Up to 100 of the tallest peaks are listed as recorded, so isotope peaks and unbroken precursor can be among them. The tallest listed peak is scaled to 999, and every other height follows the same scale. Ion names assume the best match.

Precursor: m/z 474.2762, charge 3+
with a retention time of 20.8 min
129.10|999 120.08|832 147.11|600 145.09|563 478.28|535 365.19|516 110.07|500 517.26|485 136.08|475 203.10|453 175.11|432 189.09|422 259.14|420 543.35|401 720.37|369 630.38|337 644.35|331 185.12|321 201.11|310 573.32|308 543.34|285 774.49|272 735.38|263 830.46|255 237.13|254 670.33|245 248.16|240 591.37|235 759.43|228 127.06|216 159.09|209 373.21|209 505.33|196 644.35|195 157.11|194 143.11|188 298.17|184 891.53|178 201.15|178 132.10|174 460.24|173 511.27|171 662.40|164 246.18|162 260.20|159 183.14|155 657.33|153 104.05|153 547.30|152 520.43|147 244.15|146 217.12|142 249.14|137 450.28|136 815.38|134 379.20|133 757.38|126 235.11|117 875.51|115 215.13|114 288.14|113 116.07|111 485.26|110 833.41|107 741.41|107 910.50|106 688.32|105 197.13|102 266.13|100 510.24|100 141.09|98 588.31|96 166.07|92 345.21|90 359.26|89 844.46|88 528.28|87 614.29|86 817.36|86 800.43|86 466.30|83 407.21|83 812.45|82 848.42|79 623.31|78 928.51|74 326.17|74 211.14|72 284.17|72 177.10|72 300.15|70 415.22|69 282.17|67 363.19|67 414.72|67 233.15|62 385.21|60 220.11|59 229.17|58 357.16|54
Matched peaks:
  147.11 y1
  246.18 y2
  359.26 y3
  543.35 y5
  630.38 y6
  759.43 y7
  830.46 y8
  237.13 b2
  365.19 b3
  478.28 b4
  591.37 b5
  662.40 b6
  741.41 y7-H2O
  812.45 y8-H2O
  385.21 int(SPSL)
  110.07 imm. H
ID: VHQLLAESPSLVK
How sure: confident
Competing matches: n/a
Modified residues: none
Theoretical neutral mass: 1419.8086 Da
Precursor mass error: -1.3 ppm
Backbone bonds with an ion: 10 of 12
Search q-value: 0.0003
Precursor neutral mass: 1419.807 Da

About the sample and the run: Proteolytic enzyme: trypsin.